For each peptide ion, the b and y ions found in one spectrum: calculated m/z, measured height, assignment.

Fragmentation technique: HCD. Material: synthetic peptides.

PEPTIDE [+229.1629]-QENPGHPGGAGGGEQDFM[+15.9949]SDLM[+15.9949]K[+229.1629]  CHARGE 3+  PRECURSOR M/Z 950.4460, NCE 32
358.229 10 b1
376.276 18 y1
446.727 20 b6 2+
487.271 12 b2
495.254 2 b7 2+
523.311 7 y2
523.764 9 b8 2+
552.275 13 b9 2+
587.794 15 b10 2+
601.314 37 b3
616.305 7 b11 2+
636.395 14 y3
644.815 8 b12 2+
673.326 6 b13 2+
698.367 5 b4
737.847 17 b14 2+
751.422 7 y4
755.389 37 b5
801.877 10 b15 2+
838.454 15 y5
859.390 42 b16 2+
892.447 100 b6
932.924 16 b17 2+
979.445 29 y17 2+
985.490 8 y6
1006.442 3 b18 2+
1046.522 5 b8
1076.485 2 y19 2+
1107.471 6 b20 2+
1125.012 2 y20 2+
1132.558 9 y7
1174.580 4 b10
1247.585 7 y8
1375.644 3 y9

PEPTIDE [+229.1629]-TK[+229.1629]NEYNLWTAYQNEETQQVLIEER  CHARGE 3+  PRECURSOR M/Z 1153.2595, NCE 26
175.119 11 y1
304.162 26 y2
331.218 2 b1
433.204 68 y3
466.284 7 b4 2+
546.288 39 y4
547.816 8 b5 2+
604.837 27 b6 2+
659.372 57 y5
661.379 82 b7 2+
754.419 72 b8 2+
758.441 22 y6
804.943 88 b9 2+
808.400 3 y13 2+
840.461 100 b10 2+
886.499 18 y7
889.931 5 y14 2+
921.993 66 b11 2+
986.022 72 b12 2+
1014.558 18 y8
1043.044 23 b13 2+
1069.013 6 y17 2+
1094.625 4 b5
1107.565 31 b14 2+
1115.605 26 y9
1172.087 23 b15 2+
1208.668 6 b6
1222.610 12 b16 2+
1244.648 18 y10
1286.640 10 b17 2+
1321.752 10 b7
1350.669 16 b18 2+
1373.691 12 y11
1400.203 20 b19 2+
1456.745 16 b20 2+
1487.734 23 y12
1507.831 7 b8
1513.287 12 b21 2+
1577.808 3 b22 2+
1608.879 4 b9
1615.792 9 y13
1778.856 5 y14
1842.979 4 b11
1849.893 7 y15
1950.940 3 y16

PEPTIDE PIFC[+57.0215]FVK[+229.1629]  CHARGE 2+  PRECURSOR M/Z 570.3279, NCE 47
211.144 56 b2
358.213 5 b3
376.276 100 y1
475.344 59 y2
518.243 2 b4
622.413 37 y3
782.443 17 y4
929.512 9 y5

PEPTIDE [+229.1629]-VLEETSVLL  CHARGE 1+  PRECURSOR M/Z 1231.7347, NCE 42
329.239 100 b1
442.323 48 b2
571.365 50 b3
700.408 37 b4
801.456 16 b5
888.488 7 b6

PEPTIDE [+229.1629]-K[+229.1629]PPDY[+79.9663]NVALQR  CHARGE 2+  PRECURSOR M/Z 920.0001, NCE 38
175.119 16 y1
303.178 6 y2
416.262 6 y3
487.299 6 y4
578.263 2 y9 2+
587.428 100 b1
626.790 4 y10 2+
627.320 6 b6 2+
676.854 5 b7 2+
684.481 2 b2
700.410 1 y6
712.373 7 b8 2+
768.915 2 b9 2+
832.944 1 b10 2+
896.561 7 b4
943.440 13 y7
1058.467 3 y8
1252.572 39 y10

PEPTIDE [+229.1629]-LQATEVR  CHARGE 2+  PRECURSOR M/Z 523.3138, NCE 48
175.119 100 y1
274.187 99 y2
343.254 46 b1
403.230 4 y3
471.313 61 b2
504.278 4 y4
542.350 37 b3
575.315 8 y5
643.398 23 b4
703.373 7 y6
772.440 14 b5

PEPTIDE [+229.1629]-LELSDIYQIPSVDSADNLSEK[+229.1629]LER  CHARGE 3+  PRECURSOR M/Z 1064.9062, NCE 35
175.119 10 y1
304.162 2 y2
343.254 9 b1
387.755 6 y4 2+
417.246 3 y3
472.297 21 b2
495.793 2 y6 2+
552.335 3 y7 2+
585.381 12 b3
609.356 26 y8 2+
666.870 2 y9 2+
672.413 7 b4
702.388 1 y10 2+
745.904 27 y11 2+
774.503 7 y4
787.440 100 b5
803.418 3 y12 2+
852.952 3 y13 2+
896.468 2 y14 2+
900.524 79 b6
903.546 2 y5
944.994 42 y15 2+
990.578 8 y6
1001.536 6 y16 2+
1063.587 44 b7
1065.566 29 y17 2+
1103.662 4 y7
1147.097 2 y18 2+
1191.646 55 b8
1203.639 2 y19 2+
1217.705 19 y8
1304.730 21 b9
1332.732 7 y9
1403.769 4 y10
1490.801 19 y11
1509.800 2 b23 2+
1605.828 13 y12
1702.910 2 b13
1704.897 3 y13
1791.929 5 y14
1888.981 44 y15

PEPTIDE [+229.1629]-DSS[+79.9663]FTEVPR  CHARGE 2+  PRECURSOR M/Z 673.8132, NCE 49
175.119 100 y1
272.172 73 y2
345.197 77 b1
371.240 35 y3
432.229 24 b2
500.283 8 y4
601.330 4 y5
748.399 4 y6